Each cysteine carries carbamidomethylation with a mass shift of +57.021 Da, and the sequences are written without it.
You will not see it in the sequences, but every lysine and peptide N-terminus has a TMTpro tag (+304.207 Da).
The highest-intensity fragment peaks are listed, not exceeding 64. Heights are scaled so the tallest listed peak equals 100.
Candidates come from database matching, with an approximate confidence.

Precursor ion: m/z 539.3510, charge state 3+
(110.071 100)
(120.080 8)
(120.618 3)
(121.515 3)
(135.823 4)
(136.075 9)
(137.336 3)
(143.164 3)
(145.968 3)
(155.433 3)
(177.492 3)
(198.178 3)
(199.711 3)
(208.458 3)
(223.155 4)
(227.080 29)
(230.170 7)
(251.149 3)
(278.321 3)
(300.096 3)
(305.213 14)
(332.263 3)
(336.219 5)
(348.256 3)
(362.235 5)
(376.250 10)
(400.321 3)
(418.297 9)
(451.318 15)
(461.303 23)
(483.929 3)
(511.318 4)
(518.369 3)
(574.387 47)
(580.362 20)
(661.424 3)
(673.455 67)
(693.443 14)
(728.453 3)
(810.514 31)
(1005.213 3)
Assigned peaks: {"y_1": 451.32, "y_2": 580.36, "y_3": 693.44, "b_1": 362.24, "b_2": 461.30, "b_3": 574.39, "b_4": 673.46, "b_5": 810.51, "HI-CO internal": 223.16, "HI internal": 251.15, "immonium H": 110.07, "intact tag": 305.21}
Shortlist:
- GVIVHIIEK | confident, 99%
PTMs: only the fixed ones; Calculated monoisotopic mass: 1615.0318 Da; Matched intensity: 71%; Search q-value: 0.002; Neutral mass: 1615.031 Da; Specificity: one end was not made by the enzyme

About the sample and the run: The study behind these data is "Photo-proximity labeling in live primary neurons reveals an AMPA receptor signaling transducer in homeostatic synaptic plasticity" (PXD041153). Organism: Rattus norvegicus. The digesting enzyme was trypsin. Instrument of acquisition: Orbitrap Exploris 480. Fragment peaks have been charge-reduced to 1+ wherever their charge could be determined.